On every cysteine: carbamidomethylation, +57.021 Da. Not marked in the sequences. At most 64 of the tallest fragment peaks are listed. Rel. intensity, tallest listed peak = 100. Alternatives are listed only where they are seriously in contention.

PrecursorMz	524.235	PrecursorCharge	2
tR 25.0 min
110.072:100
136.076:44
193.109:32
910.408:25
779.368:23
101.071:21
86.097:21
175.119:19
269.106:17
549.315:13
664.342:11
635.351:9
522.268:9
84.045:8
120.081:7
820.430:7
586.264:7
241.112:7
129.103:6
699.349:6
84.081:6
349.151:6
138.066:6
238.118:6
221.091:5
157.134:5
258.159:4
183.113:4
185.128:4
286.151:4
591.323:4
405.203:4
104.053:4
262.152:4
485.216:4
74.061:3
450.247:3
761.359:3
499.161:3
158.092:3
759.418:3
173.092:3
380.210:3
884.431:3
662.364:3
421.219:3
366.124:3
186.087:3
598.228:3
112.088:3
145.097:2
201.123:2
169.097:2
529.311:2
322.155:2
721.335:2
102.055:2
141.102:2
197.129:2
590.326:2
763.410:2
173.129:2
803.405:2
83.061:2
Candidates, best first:
  HMDDVFQR | fairly confident, 90%
PTMs: none
Molecular formula: C44H66N14O14S
Backbone bonds with an ion: 6 of 7
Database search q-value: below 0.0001
Measured neutral mass: 1046.455 Da
Order not fixed by the main ion series: F6-Q7
Assigned peaks: immonium Q-NH3 at 84.05, immonium Q at 101.07, immonium M at 104.05, immonium H at 110.07, immonium R-NH3 at 112.09, immonium F at 120.08, y1-NH3 at 158.09, y1 at 175.12, a2 at 241.11, b2 at 269.11, y2-NH3 at 286.15, b3-H2O at 366.12, y3 at 450.25, b4 at 499.16, y4 at 549.32, b5 at 598.23, y5 at 664.34, y6-H2O at 761.36, y6 at 779.37, y7 at 910.41

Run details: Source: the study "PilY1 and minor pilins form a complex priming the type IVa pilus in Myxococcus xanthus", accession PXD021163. Organism: Myxococcus xanthus DK 1622. For digestion, trypsin was used. MS instrument: Q Exactive.